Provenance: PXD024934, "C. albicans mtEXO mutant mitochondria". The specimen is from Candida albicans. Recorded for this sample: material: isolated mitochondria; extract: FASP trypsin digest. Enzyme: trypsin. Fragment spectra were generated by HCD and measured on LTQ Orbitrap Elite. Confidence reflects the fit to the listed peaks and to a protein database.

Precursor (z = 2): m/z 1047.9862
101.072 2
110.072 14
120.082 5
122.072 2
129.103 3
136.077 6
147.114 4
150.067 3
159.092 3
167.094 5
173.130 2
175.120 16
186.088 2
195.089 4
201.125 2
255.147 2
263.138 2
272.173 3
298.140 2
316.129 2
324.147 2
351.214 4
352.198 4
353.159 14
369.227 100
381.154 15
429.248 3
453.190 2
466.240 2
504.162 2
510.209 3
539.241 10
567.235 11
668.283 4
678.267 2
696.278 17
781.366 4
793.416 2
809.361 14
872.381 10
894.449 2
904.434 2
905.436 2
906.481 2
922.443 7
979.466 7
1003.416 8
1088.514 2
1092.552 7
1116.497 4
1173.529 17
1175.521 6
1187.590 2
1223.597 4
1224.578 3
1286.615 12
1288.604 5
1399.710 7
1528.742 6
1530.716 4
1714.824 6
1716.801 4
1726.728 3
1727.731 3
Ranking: {"GEGHWEILGIMPC(+57.02)MDPPR": "confident"}
Modified residues: carbamidomethylation on C13; Elemental formula: C91H139N25O26S3; Theoretical neutral mass: 2093.9485 Da; Mass error: +4.4 ppm; Cleavages seen: 11 of 17; Source protein: Plasma membrane ATPase 1 (PMA1, P28877); Location: 497-514; Species: Candida albicans; Measured neutral mass: 2093.958 Da; Stretches of unproven order: G1-H4, P12-D15
Marked peaks: [(175.120, "y1"), (272.173, "y2"), (369.227, "y3"), (872.381, "y7"), (1003.416, "y8"), (1116.497, "y9"), (1173.529, "y10"), (1286.615, "y11"), (1399.710, "y12"), (1528.742, "y13"), (1714.824, "y14"), (381.154, "b4"), (567.235, "b5"), (696.278, "b6"), (809.361, "b7"), (922.443, "b8"), (979.466, "b9"), (1092.552, "b10"), (1223.597, "b11"), (255.147, "y2-NH3"), (351.214, "y3-H2O"), (352.198, "y3-NH3"), (466.240, "y4-H2O"), (678.267, "b6-H2O"), (904.434, "b8-H2O"), (353.159, "a4"), (539.241, "a5"), (668.283, "a6"), (781.366, "a7"), (894.449, "a8"), (167.094, "internal-GH-CO"), (195.089, "internal-GH"), (316.129, "internal-WE"), (324.147, "internal-HW"), (453.190, "internal-HWE"), (504.162, "internal-PC(+57.02)MD"), (510.209, "internal-EGHW"), (110.072, "immonium H"), (159.092, "immonium W"), (905.436, "b8-H2O 13C")]